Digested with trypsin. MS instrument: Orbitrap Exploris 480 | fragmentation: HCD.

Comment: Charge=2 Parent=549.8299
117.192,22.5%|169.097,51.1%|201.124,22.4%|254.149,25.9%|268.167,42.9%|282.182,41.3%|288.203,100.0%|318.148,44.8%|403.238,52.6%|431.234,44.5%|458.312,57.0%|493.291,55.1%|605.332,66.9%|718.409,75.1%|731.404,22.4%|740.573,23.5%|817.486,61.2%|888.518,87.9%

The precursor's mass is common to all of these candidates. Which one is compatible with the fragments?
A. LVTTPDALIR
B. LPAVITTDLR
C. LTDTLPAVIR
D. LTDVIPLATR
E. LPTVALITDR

Best fit: B

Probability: 0.99
Peak labels: 169.097 = internal-PA, 268.167 = internal-PAV, 282.182 = b3, 288.203 = y2, 403.238 = y3, 493.291 = y9(2+), 605.332 = y5, 718.409 = y6, 817.486 = y7, 888.518 = y8